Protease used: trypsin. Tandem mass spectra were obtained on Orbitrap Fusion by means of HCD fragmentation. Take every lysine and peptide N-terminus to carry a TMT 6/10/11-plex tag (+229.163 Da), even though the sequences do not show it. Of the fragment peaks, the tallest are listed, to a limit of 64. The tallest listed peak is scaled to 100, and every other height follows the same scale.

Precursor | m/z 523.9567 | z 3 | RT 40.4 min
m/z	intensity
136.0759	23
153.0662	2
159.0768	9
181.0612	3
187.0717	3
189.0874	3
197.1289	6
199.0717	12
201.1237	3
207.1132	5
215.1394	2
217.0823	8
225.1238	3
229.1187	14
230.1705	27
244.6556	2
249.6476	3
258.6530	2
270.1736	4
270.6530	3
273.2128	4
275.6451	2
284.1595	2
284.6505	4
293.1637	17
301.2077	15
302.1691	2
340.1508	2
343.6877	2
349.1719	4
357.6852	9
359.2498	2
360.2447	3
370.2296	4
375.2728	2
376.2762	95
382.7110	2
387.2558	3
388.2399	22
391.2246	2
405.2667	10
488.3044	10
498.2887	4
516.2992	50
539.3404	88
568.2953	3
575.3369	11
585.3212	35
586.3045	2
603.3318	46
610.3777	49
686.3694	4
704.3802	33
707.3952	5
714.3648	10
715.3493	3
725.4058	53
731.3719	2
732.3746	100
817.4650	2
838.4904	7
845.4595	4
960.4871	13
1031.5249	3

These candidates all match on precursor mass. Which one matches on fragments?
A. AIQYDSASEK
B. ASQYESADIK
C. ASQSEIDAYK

C; ASQSEIDAYK. Matched fragment ions of the b and y series: 2 for A, 4 for B and 14 for C.

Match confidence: 99%
Peak annotations:
- 136.0759: imm(Y)
- 159.0768: internal DA-CO
- 187.0717: internal DA
- 189.0874: internal SE-CO
- 199.0717: internal SE-H2O
- 201.1237: internal ID-CO
- 217.0823: internal SE
- 229.1187: internal ID
- 230.1705: tag ion
- 270.1736: y2++
- 273.2128: a1
- 301.2077: b1
- 359.2498: y1-NH3
- 360.2447: a2
- 370.2296: b2-H2O
- 376.2762: y1
- 388.2399: b2
- 488.3044: a3
- 498.2887: b3-H2O
- 516.2992: b3
- 539.3404: y2
- 575.3369: a4
- 585.3212: b4-H2O
- 586.3045: b4-NH3
- 603.3318: b4
- 610.3777: y3
- 704.3802: a5
- 707.3952: y4-H2O
- 714.3648: b5-H2O
- 715.3493: b5-NH3
- 725.4058: y4
- 732.3746: b5
- 817.4650: a6
- 838.4904: y5
- 845.4595: b6
- 960.4871: b7
- 1031.5249: b8